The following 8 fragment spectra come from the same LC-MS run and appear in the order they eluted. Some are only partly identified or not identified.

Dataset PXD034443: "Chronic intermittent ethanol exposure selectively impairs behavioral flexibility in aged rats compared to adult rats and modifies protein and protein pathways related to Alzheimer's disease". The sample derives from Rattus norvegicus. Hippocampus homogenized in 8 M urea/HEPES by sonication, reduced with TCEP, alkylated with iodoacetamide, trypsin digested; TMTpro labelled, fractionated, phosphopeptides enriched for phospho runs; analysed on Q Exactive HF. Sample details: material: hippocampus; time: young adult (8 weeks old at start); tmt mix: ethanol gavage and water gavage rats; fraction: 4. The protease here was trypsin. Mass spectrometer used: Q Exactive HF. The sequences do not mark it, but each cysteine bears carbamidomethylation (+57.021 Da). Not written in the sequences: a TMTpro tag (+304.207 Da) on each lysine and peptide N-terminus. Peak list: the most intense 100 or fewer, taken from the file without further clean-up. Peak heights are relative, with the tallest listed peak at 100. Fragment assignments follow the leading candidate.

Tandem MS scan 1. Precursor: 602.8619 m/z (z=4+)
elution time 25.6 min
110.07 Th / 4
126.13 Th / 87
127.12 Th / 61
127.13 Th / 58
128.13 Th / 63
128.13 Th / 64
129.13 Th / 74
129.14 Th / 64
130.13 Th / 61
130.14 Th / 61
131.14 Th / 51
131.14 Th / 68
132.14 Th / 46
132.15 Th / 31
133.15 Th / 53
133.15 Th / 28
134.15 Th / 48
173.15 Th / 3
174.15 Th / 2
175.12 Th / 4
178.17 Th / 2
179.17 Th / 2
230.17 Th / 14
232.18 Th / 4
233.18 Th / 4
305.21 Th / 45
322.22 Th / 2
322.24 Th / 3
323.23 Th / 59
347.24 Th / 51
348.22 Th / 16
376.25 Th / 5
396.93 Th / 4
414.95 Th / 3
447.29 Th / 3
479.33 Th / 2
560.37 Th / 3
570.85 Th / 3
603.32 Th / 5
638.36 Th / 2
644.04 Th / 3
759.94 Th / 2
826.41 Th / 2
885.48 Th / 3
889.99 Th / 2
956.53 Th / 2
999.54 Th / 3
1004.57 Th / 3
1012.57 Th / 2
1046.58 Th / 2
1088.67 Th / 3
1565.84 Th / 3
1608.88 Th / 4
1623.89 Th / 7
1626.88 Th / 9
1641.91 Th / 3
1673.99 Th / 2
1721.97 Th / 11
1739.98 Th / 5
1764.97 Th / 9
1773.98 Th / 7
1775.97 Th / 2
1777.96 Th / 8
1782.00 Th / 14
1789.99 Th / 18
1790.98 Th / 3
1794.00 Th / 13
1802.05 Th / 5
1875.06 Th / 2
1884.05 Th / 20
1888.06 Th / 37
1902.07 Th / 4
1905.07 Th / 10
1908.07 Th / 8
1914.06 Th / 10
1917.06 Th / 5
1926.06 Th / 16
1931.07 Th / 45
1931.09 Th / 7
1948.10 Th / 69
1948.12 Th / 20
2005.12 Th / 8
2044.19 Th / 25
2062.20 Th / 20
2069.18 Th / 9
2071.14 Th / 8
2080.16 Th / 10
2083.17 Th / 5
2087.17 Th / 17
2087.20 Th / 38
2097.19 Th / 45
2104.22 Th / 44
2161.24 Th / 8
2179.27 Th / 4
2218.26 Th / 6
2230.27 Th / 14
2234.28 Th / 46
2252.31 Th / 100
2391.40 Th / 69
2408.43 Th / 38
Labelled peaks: none made
First choice: no confident match
Observed mass: 2407.418 Da

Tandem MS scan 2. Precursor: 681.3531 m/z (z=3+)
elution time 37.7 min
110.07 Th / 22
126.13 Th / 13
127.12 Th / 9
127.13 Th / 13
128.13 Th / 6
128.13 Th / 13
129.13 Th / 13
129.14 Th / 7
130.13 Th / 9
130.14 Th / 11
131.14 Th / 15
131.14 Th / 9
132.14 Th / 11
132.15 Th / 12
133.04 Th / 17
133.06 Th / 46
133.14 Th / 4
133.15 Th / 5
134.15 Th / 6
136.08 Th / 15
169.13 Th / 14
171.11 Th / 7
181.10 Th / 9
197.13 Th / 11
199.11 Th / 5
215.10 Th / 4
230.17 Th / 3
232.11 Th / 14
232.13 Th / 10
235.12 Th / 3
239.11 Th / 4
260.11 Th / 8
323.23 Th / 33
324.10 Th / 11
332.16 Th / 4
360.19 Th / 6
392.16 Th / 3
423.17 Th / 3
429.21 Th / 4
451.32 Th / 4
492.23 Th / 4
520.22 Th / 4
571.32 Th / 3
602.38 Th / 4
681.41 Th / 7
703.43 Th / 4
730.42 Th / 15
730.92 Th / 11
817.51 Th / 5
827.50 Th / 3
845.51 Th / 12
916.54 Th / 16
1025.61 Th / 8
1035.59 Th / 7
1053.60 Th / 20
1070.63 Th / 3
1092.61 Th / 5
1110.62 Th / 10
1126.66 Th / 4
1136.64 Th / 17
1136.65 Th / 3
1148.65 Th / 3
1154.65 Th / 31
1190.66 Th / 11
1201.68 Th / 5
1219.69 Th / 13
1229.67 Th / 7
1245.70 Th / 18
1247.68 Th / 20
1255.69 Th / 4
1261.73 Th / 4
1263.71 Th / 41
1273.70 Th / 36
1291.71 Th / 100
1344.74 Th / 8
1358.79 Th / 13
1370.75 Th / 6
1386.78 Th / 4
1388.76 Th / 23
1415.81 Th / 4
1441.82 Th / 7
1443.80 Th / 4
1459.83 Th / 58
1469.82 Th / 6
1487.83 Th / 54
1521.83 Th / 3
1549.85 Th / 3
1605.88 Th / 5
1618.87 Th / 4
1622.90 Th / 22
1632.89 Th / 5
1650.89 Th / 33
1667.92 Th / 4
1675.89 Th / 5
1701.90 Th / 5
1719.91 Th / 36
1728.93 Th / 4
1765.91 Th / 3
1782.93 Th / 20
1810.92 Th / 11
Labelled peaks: none made
First choice: unidentified
Observed mass: 2041.037 Da

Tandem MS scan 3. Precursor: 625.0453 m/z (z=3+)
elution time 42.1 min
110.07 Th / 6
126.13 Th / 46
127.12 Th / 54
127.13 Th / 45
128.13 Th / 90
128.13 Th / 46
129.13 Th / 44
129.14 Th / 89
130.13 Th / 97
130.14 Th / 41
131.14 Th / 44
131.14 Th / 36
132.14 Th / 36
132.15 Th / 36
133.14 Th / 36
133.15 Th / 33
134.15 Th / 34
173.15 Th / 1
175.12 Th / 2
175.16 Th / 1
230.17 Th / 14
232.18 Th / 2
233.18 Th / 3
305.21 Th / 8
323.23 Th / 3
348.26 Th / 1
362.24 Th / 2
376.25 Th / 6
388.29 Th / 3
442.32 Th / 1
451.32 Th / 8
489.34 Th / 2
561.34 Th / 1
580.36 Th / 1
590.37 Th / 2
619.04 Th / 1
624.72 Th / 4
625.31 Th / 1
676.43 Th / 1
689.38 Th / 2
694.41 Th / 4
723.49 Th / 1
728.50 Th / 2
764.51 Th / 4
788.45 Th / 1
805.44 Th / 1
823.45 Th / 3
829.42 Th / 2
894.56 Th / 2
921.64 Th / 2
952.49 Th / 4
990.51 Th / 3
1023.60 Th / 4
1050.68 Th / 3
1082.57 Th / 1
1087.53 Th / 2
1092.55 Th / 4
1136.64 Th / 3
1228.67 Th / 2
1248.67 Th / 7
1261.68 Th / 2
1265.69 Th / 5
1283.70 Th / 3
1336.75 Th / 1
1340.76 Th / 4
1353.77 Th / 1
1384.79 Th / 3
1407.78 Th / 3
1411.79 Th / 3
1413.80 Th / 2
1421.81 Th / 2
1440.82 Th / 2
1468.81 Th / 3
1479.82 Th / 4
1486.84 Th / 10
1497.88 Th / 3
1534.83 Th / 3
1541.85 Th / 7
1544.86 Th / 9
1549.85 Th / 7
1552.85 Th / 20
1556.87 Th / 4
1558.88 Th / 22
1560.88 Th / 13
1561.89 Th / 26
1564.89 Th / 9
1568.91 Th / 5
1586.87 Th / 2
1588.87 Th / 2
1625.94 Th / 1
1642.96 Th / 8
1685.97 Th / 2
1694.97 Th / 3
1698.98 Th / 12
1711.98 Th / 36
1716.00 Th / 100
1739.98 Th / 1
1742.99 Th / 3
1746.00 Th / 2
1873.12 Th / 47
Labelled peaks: y1 +K (451.32), y2 +E (580.36), y3 +N (694.41), y4 +E (823.45), y5 +E (952.49), y6 +K (1384.79), y7 +L (1497.88), b1 +A (376.25), b2 +L (489.34), b3 +K (921.64), b4 +E (1050.68), b5^2 +E (590.37), y4-18 (805.44), a1 (348.26), prec-18^3 (619.04), prec (1873.12), cleaved tag (305.21), tag reporter (126.13), tag reporter (127.12), tag reporter (127.13), tag reporter (128.13), tag reporter (128.13), tag reporter (129.13), tag reporter (129.14), tag reporter (130.13), tag reporter (130.14), tag reporter (131.14), tag reporter (131.14), tag reporter (132.14), tag reporter (132.15), tag reporter (133.14), tag reporter (133.15), tag reporter (134.15)
First choice: ALKEENEK (confidence 90%)
Elemental formula: C64[13C]21H144N14[15N]6O25 | Monoisotopic mass: 1872.1138 Da | Matched intensity: 68% | Cleavages seen: 7 of 7 | Observed mass: 1872.114 Da

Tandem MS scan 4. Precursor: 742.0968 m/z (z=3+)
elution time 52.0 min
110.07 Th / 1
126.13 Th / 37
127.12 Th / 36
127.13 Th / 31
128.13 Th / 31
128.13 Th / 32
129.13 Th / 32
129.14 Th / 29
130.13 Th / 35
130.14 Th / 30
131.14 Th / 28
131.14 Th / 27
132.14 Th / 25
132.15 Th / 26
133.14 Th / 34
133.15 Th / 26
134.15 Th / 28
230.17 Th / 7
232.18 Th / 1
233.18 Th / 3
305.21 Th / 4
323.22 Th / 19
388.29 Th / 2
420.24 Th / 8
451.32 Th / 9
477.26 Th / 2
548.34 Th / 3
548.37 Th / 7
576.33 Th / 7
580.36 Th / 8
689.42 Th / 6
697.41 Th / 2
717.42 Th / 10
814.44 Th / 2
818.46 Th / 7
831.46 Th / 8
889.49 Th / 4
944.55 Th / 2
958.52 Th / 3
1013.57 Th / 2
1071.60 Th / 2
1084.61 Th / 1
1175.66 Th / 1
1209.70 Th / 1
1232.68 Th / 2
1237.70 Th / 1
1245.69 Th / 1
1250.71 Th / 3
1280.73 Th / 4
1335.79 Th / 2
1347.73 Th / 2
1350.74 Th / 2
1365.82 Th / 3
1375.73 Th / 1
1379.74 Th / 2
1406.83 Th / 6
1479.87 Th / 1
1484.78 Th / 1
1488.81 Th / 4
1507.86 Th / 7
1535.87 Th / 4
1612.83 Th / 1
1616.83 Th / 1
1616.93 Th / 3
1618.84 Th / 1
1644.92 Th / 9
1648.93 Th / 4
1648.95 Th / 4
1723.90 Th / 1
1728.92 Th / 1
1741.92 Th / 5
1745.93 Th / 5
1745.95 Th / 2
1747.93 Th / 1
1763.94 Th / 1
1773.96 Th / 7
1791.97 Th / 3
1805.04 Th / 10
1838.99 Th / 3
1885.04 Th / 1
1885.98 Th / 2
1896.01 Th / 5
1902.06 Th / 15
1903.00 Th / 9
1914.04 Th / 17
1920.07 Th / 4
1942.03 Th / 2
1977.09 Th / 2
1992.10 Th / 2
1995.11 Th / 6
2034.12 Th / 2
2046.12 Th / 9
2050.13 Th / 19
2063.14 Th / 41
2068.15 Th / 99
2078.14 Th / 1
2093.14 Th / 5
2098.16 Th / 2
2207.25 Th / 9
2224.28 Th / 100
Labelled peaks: none made
First choice: none found
Observed mass: 2223.269 Da

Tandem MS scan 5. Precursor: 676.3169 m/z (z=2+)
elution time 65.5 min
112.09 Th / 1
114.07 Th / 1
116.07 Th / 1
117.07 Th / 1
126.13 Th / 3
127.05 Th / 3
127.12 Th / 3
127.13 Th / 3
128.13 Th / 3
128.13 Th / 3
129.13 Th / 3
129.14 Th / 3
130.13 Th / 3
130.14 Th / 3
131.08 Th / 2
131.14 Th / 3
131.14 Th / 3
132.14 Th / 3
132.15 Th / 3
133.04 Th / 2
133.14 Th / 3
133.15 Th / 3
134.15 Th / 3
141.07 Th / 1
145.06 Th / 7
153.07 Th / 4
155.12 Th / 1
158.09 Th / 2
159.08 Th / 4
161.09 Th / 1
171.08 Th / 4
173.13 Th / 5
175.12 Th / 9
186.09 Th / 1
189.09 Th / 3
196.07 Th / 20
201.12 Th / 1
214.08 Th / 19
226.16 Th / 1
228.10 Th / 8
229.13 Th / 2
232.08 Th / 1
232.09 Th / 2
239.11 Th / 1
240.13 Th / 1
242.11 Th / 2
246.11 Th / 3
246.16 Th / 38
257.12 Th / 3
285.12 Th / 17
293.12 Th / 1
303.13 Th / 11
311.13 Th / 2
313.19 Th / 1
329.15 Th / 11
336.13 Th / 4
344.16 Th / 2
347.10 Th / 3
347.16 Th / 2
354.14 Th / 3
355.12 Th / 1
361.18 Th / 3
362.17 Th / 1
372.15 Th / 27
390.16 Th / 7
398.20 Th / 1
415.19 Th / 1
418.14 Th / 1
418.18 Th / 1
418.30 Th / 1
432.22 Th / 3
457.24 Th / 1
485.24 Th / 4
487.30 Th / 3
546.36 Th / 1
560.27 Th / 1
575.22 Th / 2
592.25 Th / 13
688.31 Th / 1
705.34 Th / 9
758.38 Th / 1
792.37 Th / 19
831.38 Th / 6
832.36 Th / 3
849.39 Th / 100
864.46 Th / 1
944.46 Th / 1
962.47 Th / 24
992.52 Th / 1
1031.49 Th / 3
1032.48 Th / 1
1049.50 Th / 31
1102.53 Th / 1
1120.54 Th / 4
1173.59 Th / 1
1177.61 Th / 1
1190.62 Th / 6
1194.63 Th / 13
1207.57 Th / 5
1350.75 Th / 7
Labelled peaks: none made
First choice: none found
Observed mass: 1350.619 Da

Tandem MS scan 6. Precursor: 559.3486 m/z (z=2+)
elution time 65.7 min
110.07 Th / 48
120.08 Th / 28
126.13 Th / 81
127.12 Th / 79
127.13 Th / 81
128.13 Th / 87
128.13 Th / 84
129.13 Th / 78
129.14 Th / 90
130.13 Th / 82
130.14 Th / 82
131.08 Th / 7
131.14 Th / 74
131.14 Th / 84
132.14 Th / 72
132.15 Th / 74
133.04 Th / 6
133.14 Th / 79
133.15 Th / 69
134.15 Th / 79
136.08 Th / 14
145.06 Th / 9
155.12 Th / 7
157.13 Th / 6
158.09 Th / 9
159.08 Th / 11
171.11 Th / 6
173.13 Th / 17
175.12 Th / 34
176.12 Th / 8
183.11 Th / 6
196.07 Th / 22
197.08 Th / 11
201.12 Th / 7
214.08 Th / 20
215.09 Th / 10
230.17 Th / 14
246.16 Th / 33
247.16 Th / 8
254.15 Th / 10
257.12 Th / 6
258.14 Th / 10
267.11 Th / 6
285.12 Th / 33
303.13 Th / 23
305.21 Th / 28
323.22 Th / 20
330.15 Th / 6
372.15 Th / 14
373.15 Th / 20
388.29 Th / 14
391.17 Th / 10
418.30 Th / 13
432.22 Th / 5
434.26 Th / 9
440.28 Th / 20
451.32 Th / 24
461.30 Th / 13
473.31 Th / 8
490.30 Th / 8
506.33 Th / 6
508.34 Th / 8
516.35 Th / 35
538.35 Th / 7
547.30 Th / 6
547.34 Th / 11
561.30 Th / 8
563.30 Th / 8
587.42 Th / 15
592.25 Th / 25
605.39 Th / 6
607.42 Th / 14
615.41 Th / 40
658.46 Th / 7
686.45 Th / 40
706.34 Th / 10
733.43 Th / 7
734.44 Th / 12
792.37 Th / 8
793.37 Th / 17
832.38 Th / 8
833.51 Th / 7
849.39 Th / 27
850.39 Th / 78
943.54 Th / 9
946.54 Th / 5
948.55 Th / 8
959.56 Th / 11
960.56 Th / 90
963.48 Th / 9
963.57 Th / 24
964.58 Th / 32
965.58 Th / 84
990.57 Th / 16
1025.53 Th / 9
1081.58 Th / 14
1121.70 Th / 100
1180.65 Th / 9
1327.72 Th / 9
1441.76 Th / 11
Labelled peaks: none made
First choice: no confident match
Observed mass: 1116.683 Da

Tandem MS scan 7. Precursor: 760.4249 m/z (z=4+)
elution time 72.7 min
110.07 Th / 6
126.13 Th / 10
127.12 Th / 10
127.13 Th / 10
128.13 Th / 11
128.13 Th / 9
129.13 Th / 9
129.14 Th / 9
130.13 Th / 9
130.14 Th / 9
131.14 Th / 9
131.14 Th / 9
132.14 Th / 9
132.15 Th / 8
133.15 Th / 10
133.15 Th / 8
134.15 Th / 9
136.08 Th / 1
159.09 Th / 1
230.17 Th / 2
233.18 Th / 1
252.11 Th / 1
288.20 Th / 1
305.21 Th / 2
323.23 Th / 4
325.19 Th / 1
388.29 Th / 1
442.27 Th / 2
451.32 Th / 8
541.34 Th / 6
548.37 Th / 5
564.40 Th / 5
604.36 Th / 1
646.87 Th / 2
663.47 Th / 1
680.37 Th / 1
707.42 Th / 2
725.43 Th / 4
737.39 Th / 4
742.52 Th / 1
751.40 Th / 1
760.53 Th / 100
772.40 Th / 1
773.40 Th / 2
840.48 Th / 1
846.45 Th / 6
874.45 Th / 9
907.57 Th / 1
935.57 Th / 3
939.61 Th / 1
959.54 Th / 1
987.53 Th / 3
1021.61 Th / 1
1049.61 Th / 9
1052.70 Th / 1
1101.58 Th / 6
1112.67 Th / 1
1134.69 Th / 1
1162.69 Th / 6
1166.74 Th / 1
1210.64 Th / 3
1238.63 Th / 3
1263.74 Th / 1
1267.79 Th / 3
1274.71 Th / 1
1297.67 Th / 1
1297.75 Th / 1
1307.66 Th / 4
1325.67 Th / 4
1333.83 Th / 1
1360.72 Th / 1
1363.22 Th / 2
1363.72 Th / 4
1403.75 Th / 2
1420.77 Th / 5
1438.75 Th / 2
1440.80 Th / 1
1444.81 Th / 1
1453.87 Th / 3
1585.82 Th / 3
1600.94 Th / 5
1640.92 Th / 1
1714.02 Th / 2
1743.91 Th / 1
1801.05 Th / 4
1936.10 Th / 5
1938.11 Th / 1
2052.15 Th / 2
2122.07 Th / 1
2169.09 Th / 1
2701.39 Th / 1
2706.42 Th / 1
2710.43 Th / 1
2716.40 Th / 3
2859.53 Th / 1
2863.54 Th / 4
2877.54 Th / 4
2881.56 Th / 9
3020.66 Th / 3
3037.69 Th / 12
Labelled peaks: none made
First choice: no confident match
Observed mass: 3037.670 Da

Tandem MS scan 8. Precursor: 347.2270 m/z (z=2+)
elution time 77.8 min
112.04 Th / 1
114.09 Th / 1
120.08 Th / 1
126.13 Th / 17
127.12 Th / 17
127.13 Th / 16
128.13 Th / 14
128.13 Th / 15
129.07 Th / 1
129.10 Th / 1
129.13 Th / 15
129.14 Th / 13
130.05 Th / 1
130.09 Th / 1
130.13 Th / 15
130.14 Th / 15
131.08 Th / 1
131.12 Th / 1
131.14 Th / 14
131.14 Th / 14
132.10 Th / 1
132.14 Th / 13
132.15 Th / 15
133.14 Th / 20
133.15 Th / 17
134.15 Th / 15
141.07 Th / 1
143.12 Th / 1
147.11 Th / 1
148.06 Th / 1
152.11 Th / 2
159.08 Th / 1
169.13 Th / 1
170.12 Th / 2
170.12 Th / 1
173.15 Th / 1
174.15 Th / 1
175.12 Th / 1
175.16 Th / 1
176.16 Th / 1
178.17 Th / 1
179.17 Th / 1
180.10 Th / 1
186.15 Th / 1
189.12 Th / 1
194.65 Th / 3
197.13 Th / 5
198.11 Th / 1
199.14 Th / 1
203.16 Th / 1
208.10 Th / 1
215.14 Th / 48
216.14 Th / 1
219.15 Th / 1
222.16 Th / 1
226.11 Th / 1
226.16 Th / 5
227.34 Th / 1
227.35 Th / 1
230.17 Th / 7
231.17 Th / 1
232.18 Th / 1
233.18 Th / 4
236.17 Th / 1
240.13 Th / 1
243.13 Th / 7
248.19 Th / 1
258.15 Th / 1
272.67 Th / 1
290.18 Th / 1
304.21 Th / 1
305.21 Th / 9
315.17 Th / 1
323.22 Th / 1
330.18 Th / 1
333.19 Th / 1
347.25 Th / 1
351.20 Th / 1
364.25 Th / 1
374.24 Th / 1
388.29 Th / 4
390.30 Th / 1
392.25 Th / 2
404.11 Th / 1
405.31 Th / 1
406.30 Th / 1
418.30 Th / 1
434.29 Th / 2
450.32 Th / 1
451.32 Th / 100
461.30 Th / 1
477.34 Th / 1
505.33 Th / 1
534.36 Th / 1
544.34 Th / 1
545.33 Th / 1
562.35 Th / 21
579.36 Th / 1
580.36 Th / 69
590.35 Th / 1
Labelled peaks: none made
First choice: no confident match
Observed mass: 692.439 Da